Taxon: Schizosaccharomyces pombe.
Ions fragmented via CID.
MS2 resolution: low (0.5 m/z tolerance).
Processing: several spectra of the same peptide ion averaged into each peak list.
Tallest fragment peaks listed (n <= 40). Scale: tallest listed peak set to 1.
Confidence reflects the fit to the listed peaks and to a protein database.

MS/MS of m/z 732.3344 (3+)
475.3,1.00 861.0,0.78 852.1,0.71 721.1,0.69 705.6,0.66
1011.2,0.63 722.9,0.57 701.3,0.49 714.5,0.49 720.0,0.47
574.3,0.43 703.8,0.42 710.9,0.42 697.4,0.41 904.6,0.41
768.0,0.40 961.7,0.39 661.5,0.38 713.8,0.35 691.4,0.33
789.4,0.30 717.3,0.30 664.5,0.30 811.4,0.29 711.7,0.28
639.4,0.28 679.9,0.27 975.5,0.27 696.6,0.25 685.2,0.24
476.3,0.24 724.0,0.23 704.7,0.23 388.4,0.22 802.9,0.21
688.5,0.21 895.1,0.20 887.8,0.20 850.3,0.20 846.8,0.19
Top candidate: FDDHEYLEDLEQSVSNVR
P(correct): 0.90
Modifications: none
Elemental formula: C94H139N25O36
Matched intensity: 40%
Cleavages seen: 8 of 17
Protein match: Splicing regulator sde2 (sde2, O14113)
Residues whose order the peaks leave open: F1-L10
Explained peaks: y3 at 388.4, y4 at 475.3, y4 M+1 at 476.3, y5 at 574.3, b10++ at 639.4, y6 at 661.5, b11++ at 703.8, b12++ at 768.0, y7 at 789.4, b13++ at 811.4, b14++ at 861.0, b15++ at 904.6, b16++ at 961.7, b17++ at 1011.2